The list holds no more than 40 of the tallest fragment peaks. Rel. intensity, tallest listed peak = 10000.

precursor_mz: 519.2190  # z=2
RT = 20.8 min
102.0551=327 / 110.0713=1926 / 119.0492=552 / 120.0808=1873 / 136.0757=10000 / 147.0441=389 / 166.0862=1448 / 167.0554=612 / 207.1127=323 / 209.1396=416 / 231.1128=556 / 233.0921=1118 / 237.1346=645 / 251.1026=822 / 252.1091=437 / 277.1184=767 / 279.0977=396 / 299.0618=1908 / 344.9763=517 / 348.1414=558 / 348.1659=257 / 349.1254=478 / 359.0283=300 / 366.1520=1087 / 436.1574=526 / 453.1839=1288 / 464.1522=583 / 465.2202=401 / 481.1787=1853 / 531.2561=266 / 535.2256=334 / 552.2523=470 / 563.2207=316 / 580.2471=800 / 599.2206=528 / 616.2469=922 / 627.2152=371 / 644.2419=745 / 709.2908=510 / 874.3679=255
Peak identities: 166.0862 -> y1, 531.2561 -> y4, 874.3679 -> y7, 279.0977 -> b2, 644.2419 -> b5, 277.1184 -> y2-H2O, 627.2152 -> b5-NH3, 251.1026 -> a2, 616.2469 -> a5, 209.1396 -> int(HV-CO), 237.1346 -> int(HV), 252.1091 -> int(NH), 366.1520 -> int(NNH), 465.2202 -> int(NNHV), 481.1787 -> int(DNNH), 102.0551 -> imm E, 110.0713 -> imm H, 120.0808 -> imm F, 136.0757 -> imm Y
Match: YDNNHVEF [85%]
Modifications: none | Precursor mass error: -1.5 ppm | Cleavages seen: 5 of 7 | Measured neutral mass: 1036.423 Da | Specificity: one end was not made by the enzyme | Stretches of unproven order: V6-E7

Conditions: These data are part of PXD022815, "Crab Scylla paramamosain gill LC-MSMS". Sampled organism(s): Scylla paramamosain. Digest: trypsin. Data were collected with HCD fragmentation on Orbitrap Fusion Lumos.